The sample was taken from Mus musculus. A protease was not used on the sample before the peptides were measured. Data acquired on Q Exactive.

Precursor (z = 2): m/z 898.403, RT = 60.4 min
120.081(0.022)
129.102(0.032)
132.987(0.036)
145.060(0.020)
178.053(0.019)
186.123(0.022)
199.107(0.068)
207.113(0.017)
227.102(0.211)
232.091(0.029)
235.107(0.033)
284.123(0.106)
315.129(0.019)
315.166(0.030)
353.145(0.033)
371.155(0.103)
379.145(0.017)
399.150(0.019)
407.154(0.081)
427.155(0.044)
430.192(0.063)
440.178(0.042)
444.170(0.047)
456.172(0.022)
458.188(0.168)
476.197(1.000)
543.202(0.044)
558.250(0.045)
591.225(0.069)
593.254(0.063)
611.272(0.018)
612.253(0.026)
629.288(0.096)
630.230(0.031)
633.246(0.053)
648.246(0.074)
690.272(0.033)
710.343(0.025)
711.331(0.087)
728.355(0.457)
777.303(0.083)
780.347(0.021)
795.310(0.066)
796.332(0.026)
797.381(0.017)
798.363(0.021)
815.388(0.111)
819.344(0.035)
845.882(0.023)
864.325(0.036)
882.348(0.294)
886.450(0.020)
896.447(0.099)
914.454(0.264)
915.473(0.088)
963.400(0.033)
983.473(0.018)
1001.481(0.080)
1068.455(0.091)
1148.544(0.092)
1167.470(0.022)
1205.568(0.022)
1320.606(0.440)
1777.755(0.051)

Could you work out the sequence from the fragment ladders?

The neutral mass calculated from the precursor m/z 898.403 and charge 2+ is 1794.791 Da.

y-ion ladder, read starting at the C-terminus, from H2O plus a proton (19.018):
y(n) 379.145: +360.127 = a gap, left open
y(n) 476.197: +97.052 = P
y(n) 591.225: +115.028 = D
y(n) 648.246: +57.021 = G
y(n) 795.310: +147.064 = F
y(n) 882.348: +87.038 = S
y(n) 1068.455: +186.107 = a mass that would fit S + V
Gap from the last y ion to MH+: 727.34 = a gap, left open

b ions in order from the N-terminus, measured from a proton (1.007):
b2 186.123: +185.116 = a mass that would fit G + K
b3 315.166: +129.043 = E
b4 430.192: +115.026 = D
b5 558.250: +128.058 = Q
b6 629.288: +71.038 = A
b7 728.355: +99.067 = V
b8 815.388: +87.033 = S
b9 914.454: +99.066 = V
b10 1001.481: +87.027 = S
b12 1205.568: +204.087 = a mass that would fit F + G
b13 1320.606: +115.038 = D

Reading, N- to C-terminus: [185.116]EDQAVSVSFGDP[360.127] (unresolved stretches are given as masses).

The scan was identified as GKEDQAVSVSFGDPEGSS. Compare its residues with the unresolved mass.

- GK: calculated 185.116, observed 185.116
- EGSS: calculated 360.128, observed 360.127
Calculated mass 1794.791 Da; observed 1794.791 Da.

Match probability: 0.99
Peak assignments: [(476.197, "y5"), (728.355, "b7"), (1320.606, "b13"), (882.348, "y9"), (914.454, "b9"), (227.102, "internal PE"), (458.188, "y5-H2O"), (815.388, "b8"), (284.123, "internal PEG"), (371.155, "internal PEGS"), (896.447, "b9-H2O"), (629.288, "b6"), (1068.455, "y11"), (711.331, "b7-NH3"), (777.303, "y8-H2O"), (407.154, "internal SFGD"), (1001.481, "b10"), (648.246, "y7"), (591.225, "y6"), (199.107, "internal PE-CO"), (795.310, "y8"), (430.192, "b4"), (444.170, "internal EDQA"), (558.250, "b5"), (235.107, "internal SF"), (963.400, "y10-H2O"), (630.230, "y7-H2O"), (315.166, "b3"), (232.091, "y3-H2O"), (710.343, "b7-H2O"), (845.882, "b17^2+"), (186.123, "b2"), (1205.568, "b12"), (120.081, "imm(F)"), (798.363, "b8-NH3"), (145.060, "internal GS"), (315.129, "internal DQA"), (399.150, "internal GDPE"), (983.473, "b10-H2O"), (611.272, "b6-H2O"), (797.381, "b8-H2O"), (207.113, "internal SF-CO"), (379.145, "y4")]